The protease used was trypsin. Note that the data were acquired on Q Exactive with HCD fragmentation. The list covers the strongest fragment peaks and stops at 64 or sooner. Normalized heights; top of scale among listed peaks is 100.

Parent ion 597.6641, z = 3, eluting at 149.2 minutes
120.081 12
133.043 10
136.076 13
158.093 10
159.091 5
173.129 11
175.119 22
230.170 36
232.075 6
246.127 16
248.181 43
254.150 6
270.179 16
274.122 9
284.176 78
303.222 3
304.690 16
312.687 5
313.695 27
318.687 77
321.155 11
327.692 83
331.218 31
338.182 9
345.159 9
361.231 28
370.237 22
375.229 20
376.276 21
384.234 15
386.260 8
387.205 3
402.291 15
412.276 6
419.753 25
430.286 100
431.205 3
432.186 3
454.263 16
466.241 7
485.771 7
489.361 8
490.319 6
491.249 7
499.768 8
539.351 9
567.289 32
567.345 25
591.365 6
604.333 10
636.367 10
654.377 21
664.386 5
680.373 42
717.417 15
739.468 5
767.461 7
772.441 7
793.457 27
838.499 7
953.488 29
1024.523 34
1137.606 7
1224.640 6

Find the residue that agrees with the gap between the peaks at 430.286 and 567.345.
Between the peaks lies a gap of 137.059, matching histidine (H), for which the residue mass is 137.059.

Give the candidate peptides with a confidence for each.
(tmt)-TVHSLAC(cam)LLTQYR, almost certain

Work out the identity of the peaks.
b2 at 430.286, b4^2 at 327.692, b3^2 at 284.176, b4-H2O^2 at 318.687, y5 at 680.373, intact tag at 230.170, y8 at 1024.523, y4 at 567.289, b1 at 331.218, y7 at 953.488, y6 at 793.457, b3 at 567.345, b6^2 at 419.753, y1 at 175.119, b4 at 654.377, b5-H2O^2 at 375.229, int C(cam)L-CO at 246.127, a2 at 402.291, b5^2 at 384.234, Y immonium at 136.076, y2-NH3 at 321.155, b4-H2O at 636.367, y1-NH3 at 158.093, C(cam) immonium at 133.043, a3 at 539.351, int C(cam)L at 274.122, y2 at 338.182, int LAC(cam) at 345.159, b7^2 at 499.768, b5 at 767.461, y9 at 1137.606, b6 at 838.499, y3 at 466.241, b2-H2O at 412.276, int AC(cam) at 232.075, y10 at 1224.640, a5 at 739.468, int C(cam)LL at 387.205, a1 at 303.222

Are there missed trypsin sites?
None present.

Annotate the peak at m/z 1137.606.
The m/z 1137.606 peak is y9, meaning the last 9 residues (LACLLTQYR), charge 1+.